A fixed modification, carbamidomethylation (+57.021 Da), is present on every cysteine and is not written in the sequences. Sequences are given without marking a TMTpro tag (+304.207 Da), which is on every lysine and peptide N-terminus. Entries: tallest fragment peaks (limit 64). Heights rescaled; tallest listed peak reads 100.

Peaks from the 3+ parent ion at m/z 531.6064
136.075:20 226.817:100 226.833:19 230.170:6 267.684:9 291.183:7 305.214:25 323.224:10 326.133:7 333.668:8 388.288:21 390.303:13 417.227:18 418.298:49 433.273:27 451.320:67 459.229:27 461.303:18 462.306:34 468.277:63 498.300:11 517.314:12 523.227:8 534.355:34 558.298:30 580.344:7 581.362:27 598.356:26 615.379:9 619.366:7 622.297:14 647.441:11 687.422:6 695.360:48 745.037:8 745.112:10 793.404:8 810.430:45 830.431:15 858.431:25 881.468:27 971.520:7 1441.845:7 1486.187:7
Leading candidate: QFDYLVNSM[+15.9949]R
Estimated probability: 0.99
Modified residues: oxidation on M9 | Theoretical neutral mass: 1591.7989 Da | Mass error: -1.0 ppm | Share of listed intensity explained: 27% | Bonds covered: 6 of 9 | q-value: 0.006 | Neutral mass: 1591.797 Da
Interpreted peaks: y4 at 523.227; y5 at 622.297; b1 at 433.273; b2 at 580.344; b3 at 695.360; b4 at 858.431; b5 at 971.520; y4-CH4SO at 459.229; y5-CH4SO at 558.298; a4 at 830.431; immonium Y at 136.075; tag ion at 305.214

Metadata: Peptides were produced with trypsin as the protease. The instrument in this experiment was Orbitrap Fusion Lumos.